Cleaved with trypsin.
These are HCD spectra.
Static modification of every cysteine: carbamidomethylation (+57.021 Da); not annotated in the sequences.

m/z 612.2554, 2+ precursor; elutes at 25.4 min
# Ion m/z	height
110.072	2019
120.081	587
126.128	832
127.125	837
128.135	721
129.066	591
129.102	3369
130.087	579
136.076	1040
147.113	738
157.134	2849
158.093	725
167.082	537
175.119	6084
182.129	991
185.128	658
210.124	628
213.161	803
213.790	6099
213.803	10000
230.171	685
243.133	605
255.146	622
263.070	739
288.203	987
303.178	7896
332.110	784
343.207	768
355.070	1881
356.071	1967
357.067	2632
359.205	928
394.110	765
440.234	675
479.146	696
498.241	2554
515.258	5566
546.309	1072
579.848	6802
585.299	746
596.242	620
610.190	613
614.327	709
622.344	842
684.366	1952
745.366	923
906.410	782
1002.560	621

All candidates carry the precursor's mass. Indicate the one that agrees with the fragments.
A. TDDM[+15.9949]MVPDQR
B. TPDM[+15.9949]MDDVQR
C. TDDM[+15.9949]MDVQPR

A: TDDM[+15.9949]MVPDQR. Number of matched b and y ions: 8 for A, 2 for B and 6 for C.

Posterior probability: 99%
Peak labels: y1 (175.119), y2 (303.178), y4 (515.258), y5 (614.327), y6 (745.366), b3 (332.110), b4 (479.146), b5 (610.190), y1-NH3 (158.093), internal DM[+15.9949]M (394.110)